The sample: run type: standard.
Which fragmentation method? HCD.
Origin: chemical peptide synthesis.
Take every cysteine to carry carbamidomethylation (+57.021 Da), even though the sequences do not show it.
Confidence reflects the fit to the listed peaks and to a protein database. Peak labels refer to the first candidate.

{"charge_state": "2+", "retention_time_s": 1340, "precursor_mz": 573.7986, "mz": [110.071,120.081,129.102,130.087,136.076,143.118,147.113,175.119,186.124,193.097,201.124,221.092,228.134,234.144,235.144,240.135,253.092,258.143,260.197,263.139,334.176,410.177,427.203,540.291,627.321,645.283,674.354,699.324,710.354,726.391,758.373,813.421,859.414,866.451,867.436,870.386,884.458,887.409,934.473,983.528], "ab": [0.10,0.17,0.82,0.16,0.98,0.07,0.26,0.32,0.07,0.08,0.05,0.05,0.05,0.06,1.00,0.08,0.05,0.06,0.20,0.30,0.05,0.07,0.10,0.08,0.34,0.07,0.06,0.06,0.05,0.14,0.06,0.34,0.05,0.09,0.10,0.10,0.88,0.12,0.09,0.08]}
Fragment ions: [(175.119, "y1 +R"), (427.203, "y3 +HD"), (540.291, "y4 +L"), (627.321, "y5 +S"), (726.391, "y6 +V"), (813.421, "y7 +S"), (884.458, "y8 +A"), (983.528, "y9 +V"), (263.139, "b2 +YV"), (334.176, "b3 +A"), (410.177, "y3-NH3"), (866.451, "y8-H2O"), (867.436, "y8-NH3"), (235.144, "a2"), (201.124, "internal-SL"), (240.135, "internal-VAS-H2O"), (253.092, "internal-HD"), (258.143, "internal-VAS"), (110.071, "imm. H"), (136.076, "imm. Y")]
ID: YVASVSLHDR (secure)
Mods: none; Molecular formula: C50H79N15O16; Calculated monoisotopic mass: 1145.5829 Da